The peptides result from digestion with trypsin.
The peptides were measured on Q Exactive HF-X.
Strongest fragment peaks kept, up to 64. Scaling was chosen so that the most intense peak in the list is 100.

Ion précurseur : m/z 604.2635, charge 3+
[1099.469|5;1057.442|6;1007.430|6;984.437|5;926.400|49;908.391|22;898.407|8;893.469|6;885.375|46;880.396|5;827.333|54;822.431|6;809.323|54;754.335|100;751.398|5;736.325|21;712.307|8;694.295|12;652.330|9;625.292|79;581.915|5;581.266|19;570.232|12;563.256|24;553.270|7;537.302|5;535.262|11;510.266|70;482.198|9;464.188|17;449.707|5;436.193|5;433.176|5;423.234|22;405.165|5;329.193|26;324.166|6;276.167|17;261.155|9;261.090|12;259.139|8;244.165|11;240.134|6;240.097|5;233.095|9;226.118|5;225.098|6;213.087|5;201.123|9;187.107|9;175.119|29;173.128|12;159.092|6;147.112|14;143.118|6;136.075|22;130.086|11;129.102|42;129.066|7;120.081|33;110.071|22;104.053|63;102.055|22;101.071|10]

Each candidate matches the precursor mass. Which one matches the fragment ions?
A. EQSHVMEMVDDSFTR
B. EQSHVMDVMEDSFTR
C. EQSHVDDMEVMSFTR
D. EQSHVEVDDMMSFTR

Answer: B

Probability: 99%
Labelled peaks:
- 754.335: y6
- 625.292: y5
- 510.266: y4
- 104.053: immonium M
- 809.323: b7-H2O
- 827.333: b7
- 926.400: b8
- 885.375: y7
- 120.081: immonium F
- 175.119: y1
- 563.256: b5-H2O
- 110.071: immonium H
- 908.391: b8-H2O
- 102.055: a1
- 423.234: y3
- 736.325: y6-H2O
- 581.266: b5
- 276.167: y2
- 464.188: b4-H2O
- 694.295: b6-H2O
- 261.090: int ME
- 101.071: immonium Q
- 482.198: b4
- 233.095: int ME-CO
- 712.307: b6
- 898.407: a8
- 259.139: y2-NH3
- 553.270: a5
- 1057.442: b9
- 225.098: int SH
- 324.166: int SHV
- 240.097: b2-H2O
- 405.165: b7-H2O++
- 984.437: y8
- 1099.469: y9